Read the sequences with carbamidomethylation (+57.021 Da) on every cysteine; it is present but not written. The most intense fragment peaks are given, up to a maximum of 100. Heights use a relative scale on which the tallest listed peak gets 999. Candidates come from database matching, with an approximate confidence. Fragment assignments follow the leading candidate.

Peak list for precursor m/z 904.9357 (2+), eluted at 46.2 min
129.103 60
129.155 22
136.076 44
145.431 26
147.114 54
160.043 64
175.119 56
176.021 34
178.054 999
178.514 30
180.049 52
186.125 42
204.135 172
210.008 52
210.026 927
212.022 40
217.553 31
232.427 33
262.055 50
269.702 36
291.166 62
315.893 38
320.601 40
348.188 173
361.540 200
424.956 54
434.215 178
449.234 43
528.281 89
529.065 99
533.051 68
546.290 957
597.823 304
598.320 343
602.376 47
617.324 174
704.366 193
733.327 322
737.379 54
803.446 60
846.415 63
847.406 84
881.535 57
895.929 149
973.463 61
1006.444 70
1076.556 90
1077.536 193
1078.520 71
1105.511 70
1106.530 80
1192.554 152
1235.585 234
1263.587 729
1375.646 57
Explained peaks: y1 +K 147.114 | y2 +G 204.135 | y3 +S 291.166 | y4 +G 348.188 | y5 +T 449.234 | y6 +P 546.290 | y7 +A 617.324 | y8 +S 704.366 | y11 +LCV 1076.556 | y14 +PSD 1375.646 | b4 434.215 | b7 +PSD 733.327 | b8 +L 846.415 | b9 +C 1006.444 | b10 +V 1105.511 | b11 +S 1192.554 | b12 +A 1263.587 | y1-18 129.103 | y2-18 186.125 | y6-18 528.281 | a12 1235.585 | prec-18^2+ 895.929 | immonium Y 136.076
Putative peptide: GGYRPSDLCVSAPTGSGK (prob. 0.99)
Formula: C75H121N23O27S; Calculated mass: 1807.8523 Da; Error: +2.5 ppm; Bonds covered: 12 of 17; Precursor neutral mass: 1807.857 Da

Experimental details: The sample under study is from Homo sapiens. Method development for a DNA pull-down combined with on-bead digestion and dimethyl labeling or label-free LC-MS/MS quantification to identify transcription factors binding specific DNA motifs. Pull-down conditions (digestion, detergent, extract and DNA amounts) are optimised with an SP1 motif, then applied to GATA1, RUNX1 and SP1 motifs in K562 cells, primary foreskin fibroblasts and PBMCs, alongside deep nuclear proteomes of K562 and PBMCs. Protease: trypsin. Fragmentation technique: HCD.